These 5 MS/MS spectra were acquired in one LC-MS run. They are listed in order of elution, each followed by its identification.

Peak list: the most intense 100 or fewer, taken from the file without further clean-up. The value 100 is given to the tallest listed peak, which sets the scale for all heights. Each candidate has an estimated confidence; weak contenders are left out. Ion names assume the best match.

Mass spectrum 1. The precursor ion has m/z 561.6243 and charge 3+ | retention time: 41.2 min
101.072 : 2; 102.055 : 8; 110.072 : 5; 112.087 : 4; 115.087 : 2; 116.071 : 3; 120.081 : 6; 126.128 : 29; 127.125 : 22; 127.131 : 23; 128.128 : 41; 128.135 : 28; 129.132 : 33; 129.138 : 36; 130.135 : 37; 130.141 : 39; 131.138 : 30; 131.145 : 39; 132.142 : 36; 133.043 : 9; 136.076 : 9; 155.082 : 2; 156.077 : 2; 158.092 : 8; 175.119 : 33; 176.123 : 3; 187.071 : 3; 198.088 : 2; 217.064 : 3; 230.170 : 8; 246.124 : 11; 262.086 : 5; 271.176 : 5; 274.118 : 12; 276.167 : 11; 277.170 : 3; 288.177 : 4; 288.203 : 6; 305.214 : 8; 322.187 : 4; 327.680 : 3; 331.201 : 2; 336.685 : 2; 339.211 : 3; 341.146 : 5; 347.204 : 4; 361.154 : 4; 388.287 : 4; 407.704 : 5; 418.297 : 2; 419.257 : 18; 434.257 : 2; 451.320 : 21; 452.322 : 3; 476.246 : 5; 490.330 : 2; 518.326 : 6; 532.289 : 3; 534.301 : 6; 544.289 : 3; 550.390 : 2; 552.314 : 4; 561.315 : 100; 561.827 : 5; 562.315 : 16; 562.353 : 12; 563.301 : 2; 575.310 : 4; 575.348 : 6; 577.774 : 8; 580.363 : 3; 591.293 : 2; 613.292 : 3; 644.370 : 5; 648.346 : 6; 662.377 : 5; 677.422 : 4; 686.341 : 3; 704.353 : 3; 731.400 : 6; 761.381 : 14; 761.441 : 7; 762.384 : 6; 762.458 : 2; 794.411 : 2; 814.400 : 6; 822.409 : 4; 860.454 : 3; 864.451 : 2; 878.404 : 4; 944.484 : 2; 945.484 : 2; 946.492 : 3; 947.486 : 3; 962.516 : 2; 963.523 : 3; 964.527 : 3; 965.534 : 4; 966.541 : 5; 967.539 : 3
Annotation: imm(E) 102.055; imm(R-17) 112.087; tag reporter 126.128; tag reporter 127.125; tag reporter 127.131; tag reporter 128.128; tag reporter 128.135; tag reporter 129.132; tag reporter 129.138; tag reporter 130.135; tag reporter 130.141; tag reporter 131.138; tag reporter 131.145; tag reporter 132.142; imm(C(cam)) 133.043; y1-17 158.092; y1 175.119; y1 isotope 176.123; whole tag 305.214; y3 347.204; b1 419.257; y4 476.246; a2 490.330; b2 518.326; y5 575.310; b3 575.348; b4-18 644.370; b4 662.377; y6-18 686.341; y6 704.353; y7 761.381; y7 isotope 762.384; a5 794.411; b5 822.409; y8 860.454
Best candidate: (tmtpro)-NVGSC(cam)VGEVETAR as its M+1 isotope
Conf.: 99%

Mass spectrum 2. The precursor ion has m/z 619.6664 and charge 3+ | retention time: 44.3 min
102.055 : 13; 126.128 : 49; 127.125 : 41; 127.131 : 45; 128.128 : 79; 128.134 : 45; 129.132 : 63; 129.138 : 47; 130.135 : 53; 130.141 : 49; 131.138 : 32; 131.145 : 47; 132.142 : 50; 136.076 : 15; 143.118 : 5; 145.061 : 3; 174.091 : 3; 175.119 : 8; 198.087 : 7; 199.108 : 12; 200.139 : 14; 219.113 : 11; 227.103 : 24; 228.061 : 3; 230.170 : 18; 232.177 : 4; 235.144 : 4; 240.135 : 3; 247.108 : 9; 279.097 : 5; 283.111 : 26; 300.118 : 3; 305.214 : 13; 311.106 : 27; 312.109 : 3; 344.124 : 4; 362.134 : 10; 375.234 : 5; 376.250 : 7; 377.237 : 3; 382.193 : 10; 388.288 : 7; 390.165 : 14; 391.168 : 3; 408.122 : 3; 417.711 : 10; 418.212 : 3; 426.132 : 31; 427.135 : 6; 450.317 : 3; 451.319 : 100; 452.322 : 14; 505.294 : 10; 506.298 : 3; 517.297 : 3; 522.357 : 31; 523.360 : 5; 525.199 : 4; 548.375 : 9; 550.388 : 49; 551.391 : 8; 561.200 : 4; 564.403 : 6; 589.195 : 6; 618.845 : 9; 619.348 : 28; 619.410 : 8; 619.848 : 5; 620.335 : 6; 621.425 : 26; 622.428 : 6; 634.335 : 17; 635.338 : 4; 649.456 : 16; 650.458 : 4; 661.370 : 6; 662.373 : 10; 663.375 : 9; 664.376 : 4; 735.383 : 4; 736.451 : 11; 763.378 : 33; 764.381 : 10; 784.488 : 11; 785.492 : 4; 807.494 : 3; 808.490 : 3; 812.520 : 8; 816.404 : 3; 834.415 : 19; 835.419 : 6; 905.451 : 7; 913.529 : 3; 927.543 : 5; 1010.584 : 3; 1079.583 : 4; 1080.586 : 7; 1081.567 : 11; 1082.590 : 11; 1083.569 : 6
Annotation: imm(E) 102.055; tag reporter 126.128; tag reporter 127.125; tag reporter 127.131; tag reporter 128.128; tag reporter 128.134; tag reporter 129.132; tag reporter 129.138; tag reporter 130.135; tag reporter 130.141; tag reporter 131.138; tag reporter 131.145; tag reporter 132.142; whole tag 305.214; b1 376.250; y1 451.319; y1 isotope 452.322; b2 505.294; b2 isotope 506.298; y2 564.403; y3 621.425; y3 isotope 622.428; b3 634.335; b3 isotope 635.338; a4 735.383; y4 736.451; b4 763.378; b4 isotope 764.381; y5 807.494; y5 isotope 808.490; b5-18 816.404; b5 834.415; b5 isotope 835.419; b6 905.451
Best candidate: (tmtpro)-AEEEAAGSADGLK(tmtpro) as its M+1 isotope
Conf.: 99%

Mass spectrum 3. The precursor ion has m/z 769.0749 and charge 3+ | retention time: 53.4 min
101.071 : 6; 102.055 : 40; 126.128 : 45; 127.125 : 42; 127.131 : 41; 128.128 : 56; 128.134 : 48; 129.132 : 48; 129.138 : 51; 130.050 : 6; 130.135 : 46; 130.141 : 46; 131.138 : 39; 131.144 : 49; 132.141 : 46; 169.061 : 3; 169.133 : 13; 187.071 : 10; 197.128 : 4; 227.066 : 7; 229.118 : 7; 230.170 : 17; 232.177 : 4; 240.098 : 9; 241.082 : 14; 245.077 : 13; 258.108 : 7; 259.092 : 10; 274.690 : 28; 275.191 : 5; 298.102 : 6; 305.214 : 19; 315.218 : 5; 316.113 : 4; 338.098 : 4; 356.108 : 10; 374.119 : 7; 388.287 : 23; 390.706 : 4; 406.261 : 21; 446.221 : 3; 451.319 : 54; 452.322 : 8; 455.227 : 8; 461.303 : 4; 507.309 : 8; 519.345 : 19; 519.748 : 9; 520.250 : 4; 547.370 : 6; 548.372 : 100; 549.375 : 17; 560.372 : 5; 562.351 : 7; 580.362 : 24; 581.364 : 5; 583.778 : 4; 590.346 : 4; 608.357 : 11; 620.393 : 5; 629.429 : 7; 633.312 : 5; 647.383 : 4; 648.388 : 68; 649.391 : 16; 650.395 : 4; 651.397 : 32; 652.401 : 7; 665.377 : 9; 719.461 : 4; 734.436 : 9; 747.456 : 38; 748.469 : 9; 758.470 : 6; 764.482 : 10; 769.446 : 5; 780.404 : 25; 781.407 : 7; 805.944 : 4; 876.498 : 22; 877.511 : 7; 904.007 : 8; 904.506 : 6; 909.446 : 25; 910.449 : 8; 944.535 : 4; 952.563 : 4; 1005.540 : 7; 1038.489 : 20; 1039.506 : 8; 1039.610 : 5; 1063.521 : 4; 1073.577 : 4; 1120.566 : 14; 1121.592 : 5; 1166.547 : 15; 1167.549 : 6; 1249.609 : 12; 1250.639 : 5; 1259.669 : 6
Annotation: imm(Q) 101.071; imm(E) 102.055; tag reporter 126.128; tag reporter 127.125; tag reporter 127.131; tag reporter 128.128; tag reporter 128.134; tag reporter 129.132; tag reporter 129.138; tag reporter 130.135; tag reporter 130.141; tag reporter 131.138; tag reporter 131.144; tag reporter 132.141; whole tag 305.214; internal-DEE-18 356.108; internal-DEE 374.119; b1 406.261; y1 451.319; y1 isotope 452.322; b2 507.309; y2-18 562.351; y2 580.362; y2 isotope 581.364; b3-18 590.346; b3 608.357; y3 651.397; y3 isotope 652.401; b4 665.377; y4-17 747.456; y4 764.482; b5 780.404; b5 isotope 781.407; b6 909.446; b6 isotope 910.449; y6 952.563; b7 1038.489; b8 1166.547; b8 isotope 1167.549
Best candidate: (tmtpro)-TTTGDEEQVSSTLAEK(tmtpro) as its M+1 isotope
Conf.: 99%

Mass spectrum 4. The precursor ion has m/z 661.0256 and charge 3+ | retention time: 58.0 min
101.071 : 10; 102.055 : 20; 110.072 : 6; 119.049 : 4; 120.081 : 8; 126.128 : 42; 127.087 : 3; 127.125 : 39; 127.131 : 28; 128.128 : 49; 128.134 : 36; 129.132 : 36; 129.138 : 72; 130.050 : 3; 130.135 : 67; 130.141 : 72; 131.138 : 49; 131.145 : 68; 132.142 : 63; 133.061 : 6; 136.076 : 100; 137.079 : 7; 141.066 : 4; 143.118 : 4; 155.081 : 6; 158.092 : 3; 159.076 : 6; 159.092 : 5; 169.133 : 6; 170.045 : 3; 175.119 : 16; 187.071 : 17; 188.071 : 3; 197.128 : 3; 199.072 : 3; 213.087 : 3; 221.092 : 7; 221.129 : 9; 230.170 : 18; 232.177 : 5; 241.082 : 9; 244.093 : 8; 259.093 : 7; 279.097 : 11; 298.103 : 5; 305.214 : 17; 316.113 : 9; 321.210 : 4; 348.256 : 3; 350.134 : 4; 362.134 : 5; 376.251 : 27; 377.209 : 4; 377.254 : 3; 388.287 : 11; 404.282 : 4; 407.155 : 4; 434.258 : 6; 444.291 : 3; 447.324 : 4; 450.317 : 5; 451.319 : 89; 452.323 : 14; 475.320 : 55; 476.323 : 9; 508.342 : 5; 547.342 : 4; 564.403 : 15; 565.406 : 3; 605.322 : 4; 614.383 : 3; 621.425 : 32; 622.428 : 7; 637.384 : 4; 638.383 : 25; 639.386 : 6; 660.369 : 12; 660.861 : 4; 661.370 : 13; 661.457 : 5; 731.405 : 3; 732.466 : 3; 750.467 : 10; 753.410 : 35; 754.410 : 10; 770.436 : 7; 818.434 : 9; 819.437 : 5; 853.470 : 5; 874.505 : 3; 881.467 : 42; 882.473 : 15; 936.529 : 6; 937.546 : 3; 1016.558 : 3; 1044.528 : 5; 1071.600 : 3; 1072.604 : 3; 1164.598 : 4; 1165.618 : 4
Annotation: imm(Q) 101.071; imm(E) 102.055; tag reporter 126.128; tag reporter 127.125; tag reporter 127.131; tag reporter 128.128; tag reporter 128.134; tag reporter 129.132; tag reporter 129.138; tag reporter 130.135; tag reporter 130.141; tag reporter 131.138; tag reporter 131.145; tag reporter 132.142; imm(Y) 136.076; imm(Y) isotope 137.079; internal-GE-28 159.076; internal-GE 187.071; internal-YG 221.092; internal-EE-18 241.082; internal-DQ 244.093; internal-EE 259.093; internal-YD 279.097; internal-GEE-18 298.103; whole tag 305.214; internal-GEE 316.113; a1 348.256; internal-YGE 350.134; b1 376.251; b1 isotope 377.254; internal-YDQ 407.155; a2 447.324; y1 451.319; y1 isotope 452.323; b2 475.320; b2 isotope 476.323; y2 564.403; y2 isotope 565.406; y8-18^2 605.322; y3 621.425; y3 isotope 622.428; b3 638.383; b3 isotope 639.386; y4 750.467; b4 753.410; b4 isotope 754.410; a5 853.470; b5 881.467; b5 isotope 882.473; y6 936.529; b6 1044.528
Best candidate: (tmtpro)-AVYDQYGEEGLK(tmtpro) as its M+1 isotope
Conf.: 99%

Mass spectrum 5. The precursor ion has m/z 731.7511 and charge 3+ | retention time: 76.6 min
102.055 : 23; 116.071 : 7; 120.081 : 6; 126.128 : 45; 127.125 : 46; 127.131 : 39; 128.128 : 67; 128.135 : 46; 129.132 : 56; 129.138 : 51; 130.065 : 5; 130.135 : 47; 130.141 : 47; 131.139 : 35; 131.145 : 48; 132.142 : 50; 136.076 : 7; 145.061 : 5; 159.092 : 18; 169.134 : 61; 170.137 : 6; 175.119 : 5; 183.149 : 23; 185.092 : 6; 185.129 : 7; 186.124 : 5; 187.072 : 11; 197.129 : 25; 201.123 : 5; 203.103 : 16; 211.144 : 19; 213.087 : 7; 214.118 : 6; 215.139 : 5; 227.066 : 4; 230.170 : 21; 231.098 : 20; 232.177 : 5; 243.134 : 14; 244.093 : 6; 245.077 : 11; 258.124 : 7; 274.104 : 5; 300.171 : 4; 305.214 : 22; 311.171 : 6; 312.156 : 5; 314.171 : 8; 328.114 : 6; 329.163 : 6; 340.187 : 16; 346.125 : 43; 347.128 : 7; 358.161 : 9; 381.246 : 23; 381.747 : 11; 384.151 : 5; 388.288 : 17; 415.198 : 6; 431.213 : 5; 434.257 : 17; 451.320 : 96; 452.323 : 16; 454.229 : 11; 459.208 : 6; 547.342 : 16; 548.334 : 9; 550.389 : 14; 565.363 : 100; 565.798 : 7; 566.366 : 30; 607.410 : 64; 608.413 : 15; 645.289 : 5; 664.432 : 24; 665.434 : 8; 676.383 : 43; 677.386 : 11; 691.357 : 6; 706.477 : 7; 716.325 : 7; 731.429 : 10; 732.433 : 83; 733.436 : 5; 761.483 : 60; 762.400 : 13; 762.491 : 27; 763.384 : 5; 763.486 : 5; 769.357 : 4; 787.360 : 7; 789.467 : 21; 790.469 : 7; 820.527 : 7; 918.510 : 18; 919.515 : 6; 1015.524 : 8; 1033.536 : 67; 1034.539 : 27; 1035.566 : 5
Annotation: imm(E) 102.055; tag reporter 126.128; tag reporter 127.125; tag reporter 127.131; tag reporter 128.128; tag reporter 128.135; tag reporter 129.132; tag reporter 129.138; tag reporter 130.135; tag reporter 130.141; tag reporter 131.139; tag reporter 131.145; tag reporter 132.142; whole tag 305.214; internal-PLE 340.187; internal-LED 358.161; b1 434.257; y1 451.320; y1 isotope 452.323; internal-PLEN 454.229; b2 547.342; y2 550.389; y3 607.410; y3 isotope 608.413; b3 676.383; b3 isotope 677.386; y4 706.477; b4 789.467; b4 isotope 790.469; y5 820.527; b5 918.510; b5 isotope 919.515; b6-18 1015.524; b6 1033.536; b6 isotope 1034.539
Best candidate: (tmtpro)-EIELEDPLENVGVK(tmtpro) as its M+1 isotope
Conf.: 99%

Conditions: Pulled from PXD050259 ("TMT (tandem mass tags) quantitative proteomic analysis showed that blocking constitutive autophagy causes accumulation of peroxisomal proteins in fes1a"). This sample is of Arabidopsis thaliana origin. Conditions of this sample: material: seedlings; medium: MS solid medium. Proteolysis: trypsin. Instrument: Q Exactive HF (fragmentation by HCD).